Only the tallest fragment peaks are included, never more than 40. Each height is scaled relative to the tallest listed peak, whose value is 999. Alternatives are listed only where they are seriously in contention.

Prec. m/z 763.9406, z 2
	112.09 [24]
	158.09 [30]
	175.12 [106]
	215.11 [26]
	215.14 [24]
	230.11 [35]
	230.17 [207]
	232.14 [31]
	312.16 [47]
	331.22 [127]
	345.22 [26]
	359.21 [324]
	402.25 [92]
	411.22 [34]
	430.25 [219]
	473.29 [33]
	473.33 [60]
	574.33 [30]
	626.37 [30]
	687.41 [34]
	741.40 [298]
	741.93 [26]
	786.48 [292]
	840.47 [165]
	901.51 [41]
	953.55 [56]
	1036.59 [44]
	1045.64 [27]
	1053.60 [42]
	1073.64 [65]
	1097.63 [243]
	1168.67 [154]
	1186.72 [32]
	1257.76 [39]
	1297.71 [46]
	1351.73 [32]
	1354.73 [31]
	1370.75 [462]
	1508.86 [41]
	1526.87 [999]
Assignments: 175.12 [y(1)+], 232.14 [y(2)+], 345.22 [y(3)+], 473.29 [y(4)+], 574.33 [y(5)+], 687.41 [y(6)+], 786.48 [y(7)+], 901.51 [y(8)+], 1097.63 [y(10)+], 1168.67 [y(11)+], 359.21 [b(1)+], 430.25 [b(2)+], 626.37 [b(4)+], 741.40 [b(5)+], 840.47 [b(6)+], 953.55 [b(7)+], 158.09 [y(1)-NH3+], 215.11 [y(2)-NH3+], 1036.59 [b(8)-H2O+], 331.22 [a(1)+], 402.25 [a(2)+], 1526.87 [parent+], 215.14 [int LT], 230.11 [int TQ], 312.16 [int PVD], 411.22 [int PVDV], 112.09 [imm R-NH3], 230.17 [intact tag]
Potential peptides:
#1 (+229.16)-EAPVDVLTQIGR | 99%
Mods: a TMT 6/10/11-plex tag on the N-terminus
Calculated monoisotopic mass: 1525.8667 Da
Precursor mass error: -0.0 ppm
Backbone bonds with an ion: 10 of 11
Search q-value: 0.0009
Organism: Homo sapiens

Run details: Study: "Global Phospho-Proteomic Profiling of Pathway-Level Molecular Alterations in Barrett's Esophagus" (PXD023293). Sample: Homo sapiens. Recorded for this sample: material: esophageal biopsy; multiplexed: Barrett's esophagus, paired adjacent normal and non-Barrett's control biopsies. Proteolysis: trypsin. Data acquired on Q Exactive HF-X. Processing: isotope clusters collapsed and converted to charge 1; other peaks left as measured.